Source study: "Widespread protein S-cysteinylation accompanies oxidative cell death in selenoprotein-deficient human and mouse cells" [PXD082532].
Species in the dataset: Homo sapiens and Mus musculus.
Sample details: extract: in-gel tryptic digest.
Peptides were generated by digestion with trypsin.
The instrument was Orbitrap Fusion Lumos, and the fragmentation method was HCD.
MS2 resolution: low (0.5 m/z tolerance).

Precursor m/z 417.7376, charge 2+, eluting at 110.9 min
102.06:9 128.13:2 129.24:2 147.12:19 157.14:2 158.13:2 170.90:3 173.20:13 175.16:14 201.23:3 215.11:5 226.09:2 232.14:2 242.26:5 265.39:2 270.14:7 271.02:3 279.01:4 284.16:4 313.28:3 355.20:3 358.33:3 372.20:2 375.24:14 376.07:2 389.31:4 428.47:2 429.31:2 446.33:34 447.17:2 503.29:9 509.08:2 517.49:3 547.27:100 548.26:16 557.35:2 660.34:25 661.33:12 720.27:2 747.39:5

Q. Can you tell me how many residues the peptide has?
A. It contains 8 residues.

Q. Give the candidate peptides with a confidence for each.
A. SSTIGTLR [98%]

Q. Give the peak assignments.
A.
| m/z | ion |
|---|---|
| 446.33 | y4+ |
| 747.39 | y7+ |
| 547.27 | b6+ |
| 270.14 | y2-H2O+ |
| 147.12 | a2+ |
| 175.16 | b2+ or y1+ |
| 660.34 | b7+ or y6+ |
| 447.17 | y4+ isotope |
| 548.26 | b6+ isotope |

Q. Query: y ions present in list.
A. y4 and y7.

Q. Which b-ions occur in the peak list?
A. b6.

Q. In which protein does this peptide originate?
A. Desmoglein-4 (Dsg4, Q7TMD7, Mus musculus), residues 760 to 767.

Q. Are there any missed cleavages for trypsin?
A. None.